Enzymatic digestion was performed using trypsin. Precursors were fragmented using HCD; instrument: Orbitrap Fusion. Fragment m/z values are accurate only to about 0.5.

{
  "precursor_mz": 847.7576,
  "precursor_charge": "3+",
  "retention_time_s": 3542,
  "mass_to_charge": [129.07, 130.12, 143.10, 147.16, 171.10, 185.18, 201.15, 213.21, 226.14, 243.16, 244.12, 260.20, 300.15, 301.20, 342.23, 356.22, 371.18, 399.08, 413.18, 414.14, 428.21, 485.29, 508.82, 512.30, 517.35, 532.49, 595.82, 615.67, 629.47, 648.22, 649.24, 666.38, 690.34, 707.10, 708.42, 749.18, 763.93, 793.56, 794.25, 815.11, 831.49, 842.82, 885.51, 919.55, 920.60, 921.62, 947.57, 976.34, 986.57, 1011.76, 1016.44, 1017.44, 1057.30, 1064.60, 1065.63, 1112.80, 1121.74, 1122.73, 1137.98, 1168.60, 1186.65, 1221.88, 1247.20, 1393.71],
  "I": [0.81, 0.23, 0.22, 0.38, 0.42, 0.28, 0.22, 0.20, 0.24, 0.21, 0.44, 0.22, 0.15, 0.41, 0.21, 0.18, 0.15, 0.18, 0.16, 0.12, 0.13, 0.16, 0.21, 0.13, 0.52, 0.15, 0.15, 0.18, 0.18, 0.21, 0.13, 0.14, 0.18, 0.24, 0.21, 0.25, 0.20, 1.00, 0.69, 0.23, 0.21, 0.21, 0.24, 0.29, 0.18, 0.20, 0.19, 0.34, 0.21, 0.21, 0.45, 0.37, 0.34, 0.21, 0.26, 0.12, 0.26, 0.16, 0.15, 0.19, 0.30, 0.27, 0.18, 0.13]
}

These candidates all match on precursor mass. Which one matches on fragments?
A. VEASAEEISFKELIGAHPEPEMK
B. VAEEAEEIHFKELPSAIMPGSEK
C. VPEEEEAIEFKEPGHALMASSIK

VAEEAEEIHFKELPSAIMPGSEK, option B. Ion types: b and y; matched: 5 for A, 14 for B and 6 for C.

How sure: 0.99
Fragment ions:
- 147.16: y1
- 517.35: y5
- 648.22: y6
- 919.55: y9
- 1016.44: y10
- 508.82: y10²⁺
- 512.30: y14³⁺
- 1057.30: y19²⁺
- 1121.74: y20²⁺
- 1221.88: y22²⁺
- 815.11: y22³⁺
- 171.10: b2
- 300.15: b3
- 629.47: b6
- 707.10: b12²⁺
- 947.57: b17²⁺
- 129.07: y1-H2O
- 143.10: a2
- 920.60: y9 M+1
- 1017.44: y10 M+1